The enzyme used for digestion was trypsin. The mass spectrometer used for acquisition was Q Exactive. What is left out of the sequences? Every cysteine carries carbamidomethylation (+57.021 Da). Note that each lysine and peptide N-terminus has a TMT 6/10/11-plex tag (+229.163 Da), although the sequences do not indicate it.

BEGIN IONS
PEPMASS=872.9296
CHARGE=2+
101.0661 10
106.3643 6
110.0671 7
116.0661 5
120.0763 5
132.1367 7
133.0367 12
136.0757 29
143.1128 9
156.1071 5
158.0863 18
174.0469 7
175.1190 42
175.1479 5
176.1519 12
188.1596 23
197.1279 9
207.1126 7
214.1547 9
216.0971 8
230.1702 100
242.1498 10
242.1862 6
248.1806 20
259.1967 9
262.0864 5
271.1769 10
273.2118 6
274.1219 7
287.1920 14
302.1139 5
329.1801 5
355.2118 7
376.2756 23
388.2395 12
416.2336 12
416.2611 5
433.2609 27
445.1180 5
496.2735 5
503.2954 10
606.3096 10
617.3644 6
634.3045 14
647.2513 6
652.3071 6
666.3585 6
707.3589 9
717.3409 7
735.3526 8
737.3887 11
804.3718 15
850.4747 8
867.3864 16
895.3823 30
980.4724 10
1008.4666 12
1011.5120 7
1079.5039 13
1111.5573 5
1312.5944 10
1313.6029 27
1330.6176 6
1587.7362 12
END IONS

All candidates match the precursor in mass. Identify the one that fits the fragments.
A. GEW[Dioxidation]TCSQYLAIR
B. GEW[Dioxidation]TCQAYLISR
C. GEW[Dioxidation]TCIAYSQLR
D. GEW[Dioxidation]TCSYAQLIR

C fits best. Matched b and y fragment ions: 8 for A, 8 for B, 14 for C and 8 for D.

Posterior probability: 90%
Fragment assignments: y(1) = 175.1190, y(3) = 416.2611, y(4) = 503.2954, y(5) = 666.3585, y(6) = 737.3887, y(7) = 850.4747, y(9) = 1111.5573, b(1) = 287.1920, b(2) = 416.2336, b(3) = 634.3045, b(4) = 735.3526, b(5) = 895.3823, b(6) = 1008.4666, b(7) = 1079.5039, y(2)-NH3 = 271.1769, y(10)-NH3 = 1312.5944, b(4)-H2O = 717.3409, a(1) = 259.1967, a(2) = 388.2395, a(3) = 606.3096, a(4) = 707.3589, a(5) = 867.3864, a(6) = 980.4724, int SQL = 329.1801, immonium Y = 136.0757, intact tag = 230.1702